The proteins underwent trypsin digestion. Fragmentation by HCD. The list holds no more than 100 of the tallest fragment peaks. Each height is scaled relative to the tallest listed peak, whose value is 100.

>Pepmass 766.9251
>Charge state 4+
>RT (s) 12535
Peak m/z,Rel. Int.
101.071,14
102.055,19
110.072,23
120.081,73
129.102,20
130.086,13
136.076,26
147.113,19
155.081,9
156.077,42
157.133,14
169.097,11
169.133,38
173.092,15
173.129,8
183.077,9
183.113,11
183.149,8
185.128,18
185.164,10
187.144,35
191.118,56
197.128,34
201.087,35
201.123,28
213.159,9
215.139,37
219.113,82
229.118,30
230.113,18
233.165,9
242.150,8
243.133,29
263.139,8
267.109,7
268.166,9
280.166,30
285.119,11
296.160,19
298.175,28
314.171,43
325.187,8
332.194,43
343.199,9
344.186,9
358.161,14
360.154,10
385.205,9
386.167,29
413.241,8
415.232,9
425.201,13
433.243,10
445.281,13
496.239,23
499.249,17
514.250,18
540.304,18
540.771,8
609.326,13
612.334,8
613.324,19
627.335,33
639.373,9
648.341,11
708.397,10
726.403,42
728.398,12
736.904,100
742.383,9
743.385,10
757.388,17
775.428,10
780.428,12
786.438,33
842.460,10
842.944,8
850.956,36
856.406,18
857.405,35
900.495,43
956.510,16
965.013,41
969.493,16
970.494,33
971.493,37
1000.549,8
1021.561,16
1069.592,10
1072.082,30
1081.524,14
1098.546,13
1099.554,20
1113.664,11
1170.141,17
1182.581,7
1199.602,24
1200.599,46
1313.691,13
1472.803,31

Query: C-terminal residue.
Lysine, K.

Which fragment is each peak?
immonium Q: 101.071
a1: 102.055
immonium H: 110.072
immonium F: 120.081
y1-H2O: 129.102
y1-NH3: 130.086
immonium Y: 136.076
y1: 147.113
int. AL-CO: 157.133
int. VP-CO: 169.133
a2: 173.092
int. VT-CO: 173.129
b2-H2O: 183.077
int. VT-H2O: 183.113
int. AL: 185.128
int. LV-CO: 185.164
int. TI-CO: 187.144
int. VP: 197.128
b2: 201.087
int. VT: 201.123
int. LV: 213.159
int. TI: 215.139
int. EV: 229.118
int. LE: 243.133
int. YV: 263.139
int. PVT-H2O: 280.166
b3-H2O: 296.160
int. PVT: 298.175
b3: 314.171
y3: 332.194
int. EVE: 358.161
int. PFD: 360.154
int. ALEA: 385.205
int. EALV: 413.241
b4-H2O: 425.201
y4: 445.281
b5-H2O: 496.239
b5: 514.250
int. PVTIE: 540.304
b6-H2O: 609.326
b6: 627.335
int. PVTIEV: 639.373
b7-H2O: 708.397
b7: 726.403
y12-NH3 2+: 728.398
y12 2+: 736.904
y20 3+: 780.428
y13 2+: 786.438
y14 2+: 850.956
y15 2+: 900.495
y16-NH3 2+: 956.510
y16 2+: 965.013
y17 2+: 1021.561
y18 2+: 1072.082
y20 2+: 1170.141
y12: 1472.803

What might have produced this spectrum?
EALEALVPVTIEVEVPFDLHRYVIGQK
Confidence in the match: confident
Probable co-eluting peptide: AFLTQLDELLTEH [z=2] - y1 156.077, b2 219.113, y2 285.119, y3 386.167, b4 433.243, y4 499.249, y5 612.334, y7 856.406, y8 969.493